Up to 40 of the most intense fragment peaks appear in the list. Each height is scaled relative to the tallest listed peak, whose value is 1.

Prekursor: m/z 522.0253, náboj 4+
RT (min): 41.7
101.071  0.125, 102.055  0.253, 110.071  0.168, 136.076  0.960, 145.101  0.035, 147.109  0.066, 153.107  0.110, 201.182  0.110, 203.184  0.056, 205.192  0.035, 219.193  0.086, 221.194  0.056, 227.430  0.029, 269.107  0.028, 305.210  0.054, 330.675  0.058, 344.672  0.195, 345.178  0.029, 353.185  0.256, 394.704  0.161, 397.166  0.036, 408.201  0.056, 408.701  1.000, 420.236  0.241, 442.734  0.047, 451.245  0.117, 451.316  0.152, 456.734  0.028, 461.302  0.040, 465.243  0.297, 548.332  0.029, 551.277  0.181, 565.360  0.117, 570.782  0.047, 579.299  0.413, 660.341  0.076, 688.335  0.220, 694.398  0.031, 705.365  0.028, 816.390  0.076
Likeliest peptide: (+304.21)-DMHQILDAYENK(+304.21)
Estimated confidence: very high, 99%
Error: -4.8 ppm; Explained intensity: 77%; Backbone bonds with an ion: 9 of 11; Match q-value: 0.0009; Observed mass: 2084.072 Da; Order taken from the database: L6-D7, A8-Y9
Peak annotations: y(1) (451.316), y(2) (565.360), y(3) (694.398), b(1) (420.236), b(2) (551.277), b(3) (688.335), b(3)++ (344.672), b(4) (816.390), b(4)++ (408.701), b(5)++ (465.243), b(7)++ (579.299), y(2)-NH3 (548.332), b(5)-NH3++ (456.734), b(7)-NH3++ (570.782), a(3) (660.341), MH internal (269.107), MHQ internal (397.166), Imm-Q (101.071), Imm-E (102.055), Imm-H (110.071), Imm-Y (136.076), whole tag (305.210)

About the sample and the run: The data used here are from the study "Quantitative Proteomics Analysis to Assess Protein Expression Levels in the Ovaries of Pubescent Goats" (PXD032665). The biological source of the sample is Capra hircus. Sample conditions: strain: Anhui white goat; material: ovary; itraq mix: prepubertal and pubertal ovaries. Enzyme: trypsin. The mass spectrometer used for acquisition was Q Exactive HF.